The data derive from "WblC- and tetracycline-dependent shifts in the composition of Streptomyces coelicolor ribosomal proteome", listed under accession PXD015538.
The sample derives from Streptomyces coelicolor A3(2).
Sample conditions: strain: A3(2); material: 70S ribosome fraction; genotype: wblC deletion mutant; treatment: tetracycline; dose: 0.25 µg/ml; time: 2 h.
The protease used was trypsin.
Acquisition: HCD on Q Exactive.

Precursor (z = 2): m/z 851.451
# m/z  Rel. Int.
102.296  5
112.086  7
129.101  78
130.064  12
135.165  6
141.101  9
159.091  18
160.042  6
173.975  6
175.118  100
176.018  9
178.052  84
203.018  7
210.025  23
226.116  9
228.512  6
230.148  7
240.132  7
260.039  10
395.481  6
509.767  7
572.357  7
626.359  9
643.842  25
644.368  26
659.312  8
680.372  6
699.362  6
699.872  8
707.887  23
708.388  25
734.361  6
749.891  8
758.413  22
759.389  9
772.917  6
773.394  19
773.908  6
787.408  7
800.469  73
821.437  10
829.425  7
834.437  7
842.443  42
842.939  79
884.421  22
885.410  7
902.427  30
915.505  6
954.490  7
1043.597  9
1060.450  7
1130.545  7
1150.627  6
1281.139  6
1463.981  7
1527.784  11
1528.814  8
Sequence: WTKGGEKDVEQIRR
Chance of being right: 0.99
Matched intensity: 54%
Cleavages seen: 8 of 13
Source protein: Large ribosomal subunit protein bL9 (rplI, Q9X8U5)
Protein positions: 39-52
Observed mass: 1700.887 Da
Residues the ladder does not order: G4-E6, V9-E10, Q11-R13
Assigned peaks: 112.086 imm R-NH3 | 159.091 imm W | 175.118 y1 | 230.148 int. TK | 572.357 y4 | 643.842 y11 2+ | 659.312 b6 | 707.887 y12 2+ | 708.388 y12 2+ iso1 | 749.891 y13-NH3 2+ | 758.413 y13 2+ | 787.408 b7 | 800.469 y6 | 842.443 precursor-H2O 2+ | 842.939 precursor-NH3 2+ | 884.421 b8-H2O | 885.410 b8-NH3 | 902.427 b8 | 915.505 y7 | 1043.597 y8 | 1130.545 b10 | 1527.784 b13